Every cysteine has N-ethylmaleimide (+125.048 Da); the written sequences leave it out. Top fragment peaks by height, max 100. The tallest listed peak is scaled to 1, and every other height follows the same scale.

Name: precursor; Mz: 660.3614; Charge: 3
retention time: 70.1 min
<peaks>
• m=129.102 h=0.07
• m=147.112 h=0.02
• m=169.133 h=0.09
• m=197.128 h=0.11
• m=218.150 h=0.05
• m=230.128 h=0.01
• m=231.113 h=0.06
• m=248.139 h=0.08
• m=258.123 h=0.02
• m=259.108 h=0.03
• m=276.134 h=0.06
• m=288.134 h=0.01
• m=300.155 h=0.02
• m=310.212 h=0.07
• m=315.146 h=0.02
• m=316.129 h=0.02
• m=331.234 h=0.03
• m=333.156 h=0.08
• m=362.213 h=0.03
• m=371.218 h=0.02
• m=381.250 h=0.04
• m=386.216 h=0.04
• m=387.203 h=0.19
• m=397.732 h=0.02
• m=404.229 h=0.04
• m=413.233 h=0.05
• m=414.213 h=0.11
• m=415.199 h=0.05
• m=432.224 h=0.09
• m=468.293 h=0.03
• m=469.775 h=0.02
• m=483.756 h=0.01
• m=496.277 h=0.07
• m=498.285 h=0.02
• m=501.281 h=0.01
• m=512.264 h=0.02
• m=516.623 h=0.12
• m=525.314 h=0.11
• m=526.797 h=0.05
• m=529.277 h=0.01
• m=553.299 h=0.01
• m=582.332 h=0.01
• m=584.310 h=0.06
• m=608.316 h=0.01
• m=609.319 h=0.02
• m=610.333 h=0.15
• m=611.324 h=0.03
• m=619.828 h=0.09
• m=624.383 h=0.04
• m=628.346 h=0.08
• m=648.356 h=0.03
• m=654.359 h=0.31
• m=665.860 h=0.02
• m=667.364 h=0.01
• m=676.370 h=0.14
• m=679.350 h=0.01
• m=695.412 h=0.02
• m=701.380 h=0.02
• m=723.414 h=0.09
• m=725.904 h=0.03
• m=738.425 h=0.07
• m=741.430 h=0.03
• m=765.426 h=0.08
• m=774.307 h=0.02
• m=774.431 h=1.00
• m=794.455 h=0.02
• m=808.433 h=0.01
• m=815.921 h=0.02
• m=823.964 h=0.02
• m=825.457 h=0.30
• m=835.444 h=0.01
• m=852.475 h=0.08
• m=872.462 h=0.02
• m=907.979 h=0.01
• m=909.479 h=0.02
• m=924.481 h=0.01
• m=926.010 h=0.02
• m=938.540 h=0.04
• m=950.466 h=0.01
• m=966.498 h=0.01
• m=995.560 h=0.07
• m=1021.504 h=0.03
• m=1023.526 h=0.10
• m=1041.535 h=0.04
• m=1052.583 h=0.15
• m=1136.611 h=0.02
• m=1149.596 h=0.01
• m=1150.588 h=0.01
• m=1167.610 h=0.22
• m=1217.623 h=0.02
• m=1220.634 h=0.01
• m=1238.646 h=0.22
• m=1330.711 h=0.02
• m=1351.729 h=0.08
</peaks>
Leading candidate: QFGVPVIADGGISNVGHIAK
P(correct): 99%
Molecular formula: C89H143N25O26 | Calculated monoisotopic mass: 1978.0636 Da | Precursor error: -0.6 ppm | Matched intensity: 87% | Cleavages seen: 19 of 19 | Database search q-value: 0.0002
Interpreted peaks:
129.102,y1-H2O
147.112,y1
169.133,VP-CO internal
197.128,VP internal
218.150,y2
248.139,a2
258.123,b2-H2O
259.108,b2-NH3
276.134,b2
300.155,IAD internal
310.212,PVI internal
315.146,b3-H2O
316.129,b3-NH3
331.234,y3
333.156,b3
381.250,PVIA internal
404.229,y8-H2O^2+
413.233,y8^2+
414.213,b4-H2O
415.199,b4-NH3
432.224,b4
468.293,y4
469.775,y9^2+
496.277,PVIAD internal
498.285,y10^2+
501.281,a5
525.314,y5
526.797,y11^2+
529.277,b5
553.299,PVIADG internal
584.310,y12^2+
610.333,b6-H2O
611.324,b6-NH3
619.828,y13^2+
624.383,y6
628.346,b6
654.359,precursor-H2O^3+
667.364,y14-H2O^2+
676.370,y14^2+
723.414,b7-H2O
725.904,y15^2+
738.425,y7
741.430,b7
765.426,y16-H2O^2+
774.431,y16^2+
794.455,b8-H2O
808.433,y8-NH3
815.921,b17-H2O^2+
823.964,y17^2+
825.457,y8
852.475,y18^2+
872.462,b18-H2O^2+
907.979,b19-H2O^2+
909.479,b9-H2O
926.010,y19^2+
938.540,y9
966.498,b10-H2O
995.560,y10
1023.526,b11-H2O
1041.535,b11
1052.583,y11
1136.611,b12-H2O
1149.596,y12-H2O
1150.588,y12-NH3
1167.610,y12
1220.634,y13-H2O
1238.646,y13
1351.729,y14

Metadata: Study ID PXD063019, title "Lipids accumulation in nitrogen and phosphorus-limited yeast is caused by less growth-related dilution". Species listed for the study: Yarrowia lipolytica and Rhodotorula toruloides. Sample conditions: strain: IFO0880; material: cells; method: label-free data-dependent acquisition, Orbitrap Fusion Lumos. Enzymatic digestion was performed using trypsin. Precursor fragmentation: HCD.